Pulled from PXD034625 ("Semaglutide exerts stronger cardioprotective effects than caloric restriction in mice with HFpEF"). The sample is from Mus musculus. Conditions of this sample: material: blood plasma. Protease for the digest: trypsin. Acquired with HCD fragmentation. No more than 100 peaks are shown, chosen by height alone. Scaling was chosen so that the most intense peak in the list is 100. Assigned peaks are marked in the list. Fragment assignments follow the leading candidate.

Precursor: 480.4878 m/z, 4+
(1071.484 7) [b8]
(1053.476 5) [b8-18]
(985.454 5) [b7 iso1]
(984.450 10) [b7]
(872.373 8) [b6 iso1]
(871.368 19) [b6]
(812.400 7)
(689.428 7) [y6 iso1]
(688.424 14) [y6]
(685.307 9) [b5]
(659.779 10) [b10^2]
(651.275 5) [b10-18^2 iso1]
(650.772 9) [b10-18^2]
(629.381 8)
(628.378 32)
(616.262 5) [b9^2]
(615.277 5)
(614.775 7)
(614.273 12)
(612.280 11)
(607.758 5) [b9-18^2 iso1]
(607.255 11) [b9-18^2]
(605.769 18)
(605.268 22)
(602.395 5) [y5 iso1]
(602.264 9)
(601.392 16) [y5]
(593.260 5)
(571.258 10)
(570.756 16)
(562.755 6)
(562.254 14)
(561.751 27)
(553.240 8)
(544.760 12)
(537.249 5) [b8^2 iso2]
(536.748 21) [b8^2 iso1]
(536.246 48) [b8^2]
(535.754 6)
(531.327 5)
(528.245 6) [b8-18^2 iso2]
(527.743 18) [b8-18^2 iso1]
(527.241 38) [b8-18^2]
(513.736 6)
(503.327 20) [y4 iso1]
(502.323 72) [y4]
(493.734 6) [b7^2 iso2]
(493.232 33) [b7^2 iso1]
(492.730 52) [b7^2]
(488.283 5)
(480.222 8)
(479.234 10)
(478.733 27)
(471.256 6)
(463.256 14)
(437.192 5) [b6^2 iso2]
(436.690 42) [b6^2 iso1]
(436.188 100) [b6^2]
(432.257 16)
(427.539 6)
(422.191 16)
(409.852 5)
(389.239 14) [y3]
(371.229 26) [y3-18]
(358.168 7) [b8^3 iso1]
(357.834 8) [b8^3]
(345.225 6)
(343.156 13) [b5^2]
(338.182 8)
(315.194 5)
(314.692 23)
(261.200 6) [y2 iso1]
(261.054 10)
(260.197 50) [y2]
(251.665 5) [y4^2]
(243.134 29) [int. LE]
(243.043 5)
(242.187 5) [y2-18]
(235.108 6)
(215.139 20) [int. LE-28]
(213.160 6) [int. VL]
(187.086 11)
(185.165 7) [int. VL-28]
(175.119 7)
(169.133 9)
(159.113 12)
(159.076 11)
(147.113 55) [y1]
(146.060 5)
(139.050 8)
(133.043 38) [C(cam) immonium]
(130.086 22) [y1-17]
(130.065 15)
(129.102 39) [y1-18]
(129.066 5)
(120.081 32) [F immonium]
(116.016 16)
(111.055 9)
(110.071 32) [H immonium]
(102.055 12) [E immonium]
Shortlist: {"HFRDEE(cam)LSC(cam)SVLELK": "good"}
Modifications: carbamidomethylation on E6 and carbamidomethylation on C9
Chemical formula: C82H131N23O28S
Calculated monoisotopic mass: 1917.9255 Da
Mass error: -1.8 ppm
Matched intensity: 66%
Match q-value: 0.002
Precursor neutral mass: 1917.922 Da
Order taken from the database: H1-E5